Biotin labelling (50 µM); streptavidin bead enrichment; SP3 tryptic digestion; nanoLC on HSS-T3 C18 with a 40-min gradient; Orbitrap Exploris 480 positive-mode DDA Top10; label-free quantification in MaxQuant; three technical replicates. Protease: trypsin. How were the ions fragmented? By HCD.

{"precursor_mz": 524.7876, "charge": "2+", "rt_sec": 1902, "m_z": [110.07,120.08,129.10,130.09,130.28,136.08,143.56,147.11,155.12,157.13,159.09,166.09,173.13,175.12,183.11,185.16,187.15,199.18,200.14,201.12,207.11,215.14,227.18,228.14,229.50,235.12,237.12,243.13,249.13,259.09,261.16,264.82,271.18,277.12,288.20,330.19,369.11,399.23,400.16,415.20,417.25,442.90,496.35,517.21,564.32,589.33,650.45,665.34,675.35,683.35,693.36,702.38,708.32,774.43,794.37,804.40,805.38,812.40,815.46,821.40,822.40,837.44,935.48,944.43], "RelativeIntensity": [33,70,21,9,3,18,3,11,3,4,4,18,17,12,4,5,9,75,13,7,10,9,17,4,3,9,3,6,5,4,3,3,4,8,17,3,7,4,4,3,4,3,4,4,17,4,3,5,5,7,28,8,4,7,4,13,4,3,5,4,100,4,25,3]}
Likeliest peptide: LLEEFEIR - confident, 99%
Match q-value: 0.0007
Stretches of unproven order: none
Fragment matches:
822.40: y6
199.18: a2
120.08: immonium F
693.36: y5
935.48: y7
227.18: b2
288.20: y2
564.32: y4
804.40: y6-H2O
175.12: y1
215.14: internal LE-CO
277.12: internal EF
243.13: internal LE
249.13: internal EF-CO
675.35: y5-H2O
271.18: y2-NH3
805.38: y6-NH3
417.25: y3
259.09: internal EE